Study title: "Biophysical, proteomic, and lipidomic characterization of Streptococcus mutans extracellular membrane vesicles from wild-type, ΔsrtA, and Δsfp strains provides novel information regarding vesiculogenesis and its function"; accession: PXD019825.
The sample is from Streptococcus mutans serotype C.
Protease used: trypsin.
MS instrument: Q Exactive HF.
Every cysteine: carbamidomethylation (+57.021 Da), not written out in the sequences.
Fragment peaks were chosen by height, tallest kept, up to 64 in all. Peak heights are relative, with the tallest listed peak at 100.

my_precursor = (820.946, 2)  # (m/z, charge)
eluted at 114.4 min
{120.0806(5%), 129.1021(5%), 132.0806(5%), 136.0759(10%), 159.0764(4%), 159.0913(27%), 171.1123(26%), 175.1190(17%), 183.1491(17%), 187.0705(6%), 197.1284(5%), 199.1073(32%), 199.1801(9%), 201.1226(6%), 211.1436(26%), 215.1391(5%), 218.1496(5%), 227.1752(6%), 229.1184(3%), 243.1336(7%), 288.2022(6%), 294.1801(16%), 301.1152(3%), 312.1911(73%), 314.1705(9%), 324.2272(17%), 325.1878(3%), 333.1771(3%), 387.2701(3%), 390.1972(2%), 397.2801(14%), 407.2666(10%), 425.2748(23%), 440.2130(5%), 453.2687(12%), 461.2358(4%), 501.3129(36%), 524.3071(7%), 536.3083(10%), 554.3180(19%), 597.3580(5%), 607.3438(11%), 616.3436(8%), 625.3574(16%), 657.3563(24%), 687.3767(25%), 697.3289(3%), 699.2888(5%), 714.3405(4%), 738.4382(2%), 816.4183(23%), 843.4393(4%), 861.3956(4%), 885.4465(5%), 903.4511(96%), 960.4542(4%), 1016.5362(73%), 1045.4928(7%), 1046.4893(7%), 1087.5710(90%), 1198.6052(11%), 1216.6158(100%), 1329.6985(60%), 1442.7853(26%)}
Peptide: TPLLEALSEADNVLR
Assignment confidence: firm, 99%
Other candidates: none close
PTMs: none
Theoretical neutral mass: 1639.8781 Da
From protein: Cell division protein FtsZ (ftsZ, A0AAX1K0U4)
Residues: 178-192
Annotation: 171.1123 [a2] | 175.1190 [y1] | 183.1491 [internal-PL-CO] | 199.1073 [b2] | 199.1801 [internal-LL-CO] | 201.1226 [internal-LS] | 211.1436 [internal-PL] | 215.1391 [internal-LE-CO] | 227.1752 [internal-LL] | 243.1336 [internal-LE] | 288.2022 [y2] | 294.1801 [b3-H2O] | 301.1152 [internal-ADN] | 312.1911 [b3] | 314.1705 [internal-LEA] | 324.2272 [internal-PLL] | 387.2701 [y3] | 397.2801 [a4] | 407.2666 [b4-H2O] | 425.2748 [b4] | 453.2687 [internal-PLLE] | 501.3129 [y4] | 524.3071 [internal-PLLEA] | 536.3083 [b5-H2O] | 554.3180 [b5] | 597.3580 [a6] | 607.3438 [b6-H2O] | 616.3436 [y5] | 625.3574 [b6] | 687.3767 [y6] | 738.4382 [b7] | 816.4183 [y7] | 885.4465 [y8-H2O] | 903.4511 [y8] | 1016.5362 [y9] | 1087.5710 [y10] | 1198.6052 [y11-H2O] | 1216.6158 [y11] | 1329.6985 [y12] | 1442.7853 [y13]
Apparently also in the isolation window: DAQTGQIADLDVWDSWPVQDAK [z=3] - 187.0705 [b2] | 218.1496 [y2] | 333.1771 [y3] | 461.2358 [y4] | 657.3563 [y6] | 714.3405 [b7] | 843.4393 [y7] | 1045.4928 [y9]